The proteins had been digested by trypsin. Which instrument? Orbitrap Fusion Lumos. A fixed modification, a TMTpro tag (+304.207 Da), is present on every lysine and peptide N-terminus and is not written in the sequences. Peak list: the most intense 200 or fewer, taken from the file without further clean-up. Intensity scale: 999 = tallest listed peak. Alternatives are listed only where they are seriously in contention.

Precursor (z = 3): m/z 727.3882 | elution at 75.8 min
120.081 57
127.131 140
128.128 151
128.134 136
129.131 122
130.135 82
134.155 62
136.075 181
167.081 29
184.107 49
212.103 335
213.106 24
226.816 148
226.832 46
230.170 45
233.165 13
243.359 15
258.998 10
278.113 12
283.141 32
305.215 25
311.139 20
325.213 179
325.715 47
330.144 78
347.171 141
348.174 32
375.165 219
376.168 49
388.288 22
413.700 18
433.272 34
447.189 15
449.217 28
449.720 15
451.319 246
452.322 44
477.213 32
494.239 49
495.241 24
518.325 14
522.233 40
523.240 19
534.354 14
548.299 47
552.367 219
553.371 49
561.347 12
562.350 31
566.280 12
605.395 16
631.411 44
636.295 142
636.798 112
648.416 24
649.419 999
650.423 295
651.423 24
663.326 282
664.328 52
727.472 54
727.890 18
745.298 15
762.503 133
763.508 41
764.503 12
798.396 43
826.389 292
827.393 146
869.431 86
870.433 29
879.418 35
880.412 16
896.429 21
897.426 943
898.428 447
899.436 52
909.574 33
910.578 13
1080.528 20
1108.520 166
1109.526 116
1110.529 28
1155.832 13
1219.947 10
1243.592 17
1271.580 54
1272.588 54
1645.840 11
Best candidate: QDDYAPNYFLPTK
How sure: firm
Runners-up: n/a
Formula: C89[13C]14H152N18[15N]4O29; Calculated mass: 2179.1447 Da; Precursor mass error: -0.9 ppm; Order not shown by the fragments: P6-N7
Fragment matches: imm F (120.081) | reporter (127.131) | reporter (128.128) | reporter (128.134) | reporter (129.131) | reporter (130.135) | reporter (134.155) | imm Y (136.075) | internal PN-CO (184.107) | internal PN (212.103) | internal PN 13C (213.106) | internal NY (278.113) | internal APN (283.141) | intact tag (305.215) | internal YF (311.139) | y3++ (325.213) | y3++ 13C (325.715) | internal PNY (375.165) | internal PNY 13C (376.168) | b1 (433.272) | internal DYAP (447.189) | y1 (451.319) | y1 13C (452.322) | internal PNYF (522.233) | internal PNYF 13C (523.240) | y2-H2O (534.354) | b2 (548.299) | y2 (552.367) | y2 13C (553.371) | y3-H2O (631.411) | y3 (649.419) | y3 13C (650.423) | y3 13C2 (651.423) | b3 (663.326) | b3 13C (664.328) | y4 (762.503) | y4 13C (763.508) | a4 (798.396) | b4 (826.389) | b4 13C (827.393) | a5 (869.431) | a5 13C (870.433) | b5-H2O (879.418) | b5 (897.426) | b5 13C (898.428) | b5 13C2 (899.436) | y5 (909.574) | y5 13C (910.578) | a7 (1080.528) | b7 (1108.520) | b7 13C (1109.526) | b7 13C2 (1110.529) | a8 (1243.592) | b8 (1271.580) | b8 13C (1272.588)